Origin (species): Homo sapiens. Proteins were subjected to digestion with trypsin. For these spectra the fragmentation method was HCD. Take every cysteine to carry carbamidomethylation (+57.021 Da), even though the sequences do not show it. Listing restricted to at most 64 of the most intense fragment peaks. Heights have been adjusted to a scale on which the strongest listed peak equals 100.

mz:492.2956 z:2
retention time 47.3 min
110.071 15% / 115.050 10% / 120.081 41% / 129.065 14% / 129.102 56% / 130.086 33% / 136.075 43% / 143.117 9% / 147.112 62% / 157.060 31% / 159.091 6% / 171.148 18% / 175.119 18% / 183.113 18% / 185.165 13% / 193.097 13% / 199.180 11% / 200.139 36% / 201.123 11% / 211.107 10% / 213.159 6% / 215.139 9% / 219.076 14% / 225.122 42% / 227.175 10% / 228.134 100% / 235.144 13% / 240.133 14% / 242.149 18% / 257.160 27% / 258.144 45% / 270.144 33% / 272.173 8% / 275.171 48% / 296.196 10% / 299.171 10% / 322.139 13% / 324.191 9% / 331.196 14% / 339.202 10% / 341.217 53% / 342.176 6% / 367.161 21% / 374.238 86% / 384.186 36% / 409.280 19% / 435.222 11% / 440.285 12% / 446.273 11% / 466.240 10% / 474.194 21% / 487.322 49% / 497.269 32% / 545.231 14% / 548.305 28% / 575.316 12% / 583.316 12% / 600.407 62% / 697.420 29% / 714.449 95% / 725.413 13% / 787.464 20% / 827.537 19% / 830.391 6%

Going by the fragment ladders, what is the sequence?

Precursor m/z = 492.2956, charge = 2+, neutral mass = 982.577 Da.

y series, C-terminal residue first, counted from water plus a proton (19.018):
y1 147.112: +128.094 = K
y2 275.171: +128.059 = Q
y3 374.238: +99.067 = V
y4 487.322: +113.084 = L/I
y5 600.407: +113.085 = L/I
y6 714.449: +114.042 = N
y7 827.537: +113.088 = L/I
Subtract the last y ion from the whole peptide (MH+): 156.05 = N with the terminal +42.01

Start at 1.007 (a proton) and follow the b series from the N-terminus:
b1 157.060: +156.053 = N with the terminal +42.01
b2 270.144: +113.084 = L/I
b3 384.186: +114.042 = N
b4 497.269: +113.083 = L/I

[Acetyl]-NINLIVQK, calculated mass 982.581 Da, is the peptide that was matched. These steps cannot tell L from I.

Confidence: 99%
Assignments: {"129.065": "a1", "129.102": "y1-H2O", "130.086": "y1-NH3", "147.112": "y1", "157.060": "b1", "185.165": "int IV-CO", "199.180": "int LI-CO", "200.139": "int IN-CO", "213.159": "int IV", "227.175": "int LI", "228.134": "int IN", "242.149": "a2", "257.160": "y2-H2O", "258.144": "y2-NH3", "270.144": "b2", "275.171": "y2", "341.217": "int INL", "367.161": "b3-NH3", "374.238": "y3", "384.186": "b3", "440.285": "int NLIV", "487.322": "y4", "497.269": "b4", "600.407": "y5", "697.420": "y6-NH3", "714.449": "y6", "827.537": "y7"}